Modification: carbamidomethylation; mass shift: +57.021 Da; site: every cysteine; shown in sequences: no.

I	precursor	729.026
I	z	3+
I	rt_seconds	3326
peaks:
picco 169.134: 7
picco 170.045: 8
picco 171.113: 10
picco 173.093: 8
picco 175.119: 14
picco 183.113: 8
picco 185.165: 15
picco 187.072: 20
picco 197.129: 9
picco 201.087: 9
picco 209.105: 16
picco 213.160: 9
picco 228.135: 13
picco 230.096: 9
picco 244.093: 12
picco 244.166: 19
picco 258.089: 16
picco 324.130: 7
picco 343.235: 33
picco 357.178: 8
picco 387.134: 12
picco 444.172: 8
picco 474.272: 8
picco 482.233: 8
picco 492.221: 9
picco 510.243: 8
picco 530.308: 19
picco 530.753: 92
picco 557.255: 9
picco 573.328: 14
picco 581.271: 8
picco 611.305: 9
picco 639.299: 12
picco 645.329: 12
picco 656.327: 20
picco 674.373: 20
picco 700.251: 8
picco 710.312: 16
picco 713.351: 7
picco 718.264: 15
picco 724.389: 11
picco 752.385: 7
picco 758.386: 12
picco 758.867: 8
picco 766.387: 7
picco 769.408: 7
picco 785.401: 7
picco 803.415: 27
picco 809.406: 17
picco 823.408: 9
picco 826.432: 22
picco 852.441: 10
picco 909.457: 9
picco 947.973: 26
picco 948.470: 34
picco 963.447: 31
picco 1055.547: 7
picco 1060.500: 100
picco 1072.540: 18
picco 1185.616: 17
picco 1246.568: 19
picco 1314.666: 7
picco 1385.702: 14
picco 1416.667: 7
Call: VLAENEIGIGEPCETTEPVK
Confidence: 99%
Modifications: only the fixed ones | Molecular formula: C93H153N23O35S | Calculated monoisotopic mass: 2184.0620 Da | Explained intensity: 60% | From protein: Titin (Ttn, A2ASS6) | Residues: 29228-29247 | Measured neutral mass: 2184.056 Da
Ion assignments: [(169.134, "int(PV-28)"), (171.113, "int(IG)"), (173.093, "int(AE-28)"), (185.165, "a2"), (187.072, "int(GE)"), (197.129, "int(PV)"), (201.087, "int(AE)"), (213.160, "b2"), (228.135, "int(GIG)"), (230.096, "int(PC-28)"), (244.093, "int(EN)"), (258.089, "int(PC)"), (343.235, "y3"), (357.178, "int(NEI)"), (387.134, "int(EPC)"), (444.172, "int(AENE)"), (530.753, "y9^2"), (573.328, "y5"), (639.299, "b6-17"), (656.327, "b6"), (674.373, "y6"), (752.385, "b7-17"), (769.408, "b7"), (785.401, "y7-18"), (803.415, "y7"), (809.406, "b8-17"), (826.432, "b8"), (963.447, "y8"), (1060.500, "y9"), (1246.568, "y11"), (1416.667, "y13")]

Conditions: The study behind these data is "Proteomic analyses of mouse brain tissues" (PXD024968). The origin of the sample is Mus musculus. Digestion protease: trypsin. The spectra come from Q Exactive HF, and fragmentation was by HCD.